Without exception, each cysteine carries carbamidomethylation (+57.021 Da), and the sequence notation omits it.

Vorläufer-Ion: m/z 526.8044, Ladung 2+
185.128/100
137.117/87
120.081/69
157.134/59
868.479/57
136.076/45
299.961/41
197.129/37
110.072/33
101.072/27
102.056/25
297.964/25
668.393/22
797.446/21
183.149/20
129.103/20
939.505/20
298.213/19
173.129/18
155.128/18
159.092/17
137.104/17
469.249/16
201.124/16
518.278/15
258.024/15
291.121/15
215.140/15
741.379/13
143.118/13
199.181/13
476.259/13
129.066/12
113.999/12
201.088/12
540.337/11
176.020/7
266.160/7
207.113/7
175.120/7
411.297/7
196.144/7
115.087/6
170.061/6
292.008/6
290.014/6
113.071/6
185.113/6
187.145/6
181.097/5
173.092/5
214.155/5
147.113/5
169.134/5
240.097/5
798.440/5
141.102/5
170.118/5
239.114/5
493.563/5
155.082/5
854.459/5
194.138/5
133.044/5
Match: LAAEQELIR(+10.01)
How sure: 99%
Competing matches: none in contention
PTMs: a heavy SILAC label on R9
Monoisotopic mass: 1051.5901 Da
Precursor mass error: +3.9 ppm
Matched intensity: 32%
Bonds covered: 8 of 8
Order not shown by the fragments: none
What each peak is: 298.213 = y2, 411.297 = y3, 540.337 = y4, 668.393 = y5, 797.446 = y6, 939.505 = y8, 185.128 = b2, 868.479 = b8, 157.134 = a2, 101.072 = imm(Q), 102.056 = imm(E)

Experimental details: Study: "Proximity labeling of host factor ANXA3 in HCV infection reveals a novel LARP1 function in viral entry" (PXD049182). The proteins were cleaved with trypsin. Data were collected with HCD fragmentation on Q Exactive.